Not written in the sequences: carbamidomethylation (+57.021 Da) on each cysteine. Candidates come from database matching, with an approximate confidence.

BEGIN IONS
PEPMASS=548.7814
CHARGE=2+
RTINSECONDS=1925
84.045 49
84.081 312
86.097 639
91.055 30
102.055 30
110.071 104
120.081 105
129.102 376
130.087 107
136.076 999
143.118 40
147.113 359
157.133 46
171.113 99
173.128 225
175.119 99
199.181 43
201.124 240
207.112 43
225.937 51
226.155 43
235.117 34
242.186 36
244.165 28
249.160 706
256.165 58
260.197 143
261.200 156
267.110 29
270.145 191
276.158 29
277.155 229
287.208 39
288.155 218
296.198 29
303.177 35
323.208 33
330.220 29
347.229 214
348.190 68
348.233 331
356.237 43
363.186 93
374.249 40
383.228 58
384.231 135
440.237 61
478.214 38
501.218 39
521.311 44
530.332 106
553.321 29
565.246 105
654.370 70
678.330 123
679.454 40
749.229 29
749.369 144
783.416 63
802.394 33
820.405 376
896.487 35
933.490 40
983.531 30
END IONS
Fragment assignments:
m/z 147.113: y1
m/z 276.158: y2
m/z 363.186: y3
m/z 478.214: y4
m/z 565.246: y5
m/z 678.330: y6
m/z 749.369: y7
m/z 820.405: y8
m/z 933.490: y9
m/z 277.155: b2
m/z 348.190: b3
m/z 129.102: y1-H2O
m/z 130.087: y1-NH3
m/z 802.394: y8-H2O
m/z 249.160: a2
m/z 173.128: int. LS-CO
m/z 201.124: int. LS
m/z 256.165: int. LAA
m/z 84.045: immonium E-H2O
m/z 84.081: immonium K-NH3
m/z 86.097: immonium L/I
m/z 102.055: immonium E
m/z 136.076: immonium Y
Likeliest peptide: YLAALSDSEK - very strong
PTMs: none | Elemental formula: C48H77N11O18 | Mass error: +3.1 ppm | Bonds covered: 9 of 9 | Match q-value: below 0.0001 | Precursor neutral mass: 1095.548 Da

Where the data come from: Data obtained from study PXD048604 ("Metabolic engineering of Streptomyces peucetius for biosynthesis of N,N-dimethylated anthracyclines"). The sample comes from Streptomyces peucetius subsp. caesius. Cleavage enzyme: trypsin. Setup: Q Exactive HF, HCD.